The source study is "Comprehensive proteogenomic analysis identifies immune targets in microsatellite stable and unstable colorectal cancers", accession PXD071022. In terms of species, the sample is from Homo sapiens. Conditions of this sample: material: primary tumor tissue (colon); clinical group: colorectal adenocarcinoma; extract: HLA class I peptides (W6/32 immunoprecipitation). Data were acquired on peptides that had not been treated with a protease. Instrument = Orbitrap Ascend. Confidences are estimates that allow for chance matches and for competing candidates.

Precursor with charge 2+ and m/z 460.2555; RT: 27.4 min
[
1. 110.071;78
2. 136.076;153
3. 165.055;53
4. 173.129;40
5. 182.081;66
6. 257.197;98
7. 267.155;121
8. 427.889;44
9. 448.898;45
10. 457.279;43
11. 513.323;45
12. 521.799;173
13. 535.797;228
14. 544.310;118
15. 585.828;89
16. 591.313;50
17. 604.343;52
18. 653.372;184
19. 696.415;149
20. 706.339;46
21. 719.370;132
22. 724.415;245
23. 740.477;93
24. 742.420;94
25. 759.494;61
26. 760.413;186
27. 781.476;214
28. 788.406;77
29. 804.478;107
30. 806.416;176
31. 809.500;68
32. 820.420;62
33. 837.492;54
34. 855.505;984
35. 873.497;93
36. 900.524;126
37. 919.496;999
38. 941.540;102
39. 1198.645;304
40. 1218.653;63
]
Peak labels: 804.478 is y7 | 513.323 is b4 | 788.406 is b7 | 740.477 is y7-CH4SO | 653.372 is b6-CH4SO | 724.415 is b7-CH4SO | 760.413 is a7
Suggested sequence: DRLKGM[Oxidation]AL
ID confidence: fairly high
Modified residues: oxidation on M6
Molecular formula: C38H70N12O12S
Calculated mass: 918.4957 Da
Error: +0.8 ppm
Explained intensity: 15%
Backbone bonds with an ion: 3 of 7
Measured neutral mass: 918.496 Da